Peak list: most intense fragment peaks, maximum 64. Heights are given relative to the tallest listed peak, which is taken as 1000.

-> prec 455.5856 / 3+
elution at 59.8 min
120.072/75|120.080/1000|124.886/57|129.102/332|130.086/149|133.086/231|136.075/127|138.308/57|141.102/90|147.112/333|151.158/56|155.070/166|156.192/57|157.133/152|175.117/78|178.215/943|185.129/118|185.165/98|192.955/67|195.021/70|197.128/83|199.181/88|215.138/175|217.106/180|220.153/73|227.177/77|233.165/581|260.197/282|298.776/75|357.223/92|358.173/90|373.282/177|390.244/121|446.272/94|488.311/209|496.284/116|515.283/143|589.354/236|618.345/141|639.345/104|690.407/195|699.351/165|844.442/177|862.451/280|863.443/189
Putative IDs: {"FLK[+114.0429]GDTTDLLK": "99%"}
Mass error: +0.2 ppm; Share of listed intensity explained: 49%; Backbone bonds with an ion: 7 of 10; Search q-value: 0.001; Protein: Centromere/kinetochore protein zw10 homolog (ZW10, O43264); Taxon: Homo sapiens
Peak annotations:
120.08,immonium F
129.10,y1-H2O
130.09,y1-NH3
147.11,y1
199.18,int. LL-CO
227.18,int. LL
233.17,a2
260.20,y2
373.28,y3
488.31,y4
589.35,y5
690.41,y6
844.44,y8-H2O
862.45,y8

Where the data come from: Taxonomy: Homo sapiens. Recorded for this sample: strain: HEK293T; material: cells; genotype: mysterin RING finger mutant (H4014N) overexpression; extract: K-ε-GG ubiquitin remnant peptide enrichment. Digestion enzyme: trypsin. Tandem mass spectra were obtained on Orbitrap Fusion Lumos by means of HCD fragmentation.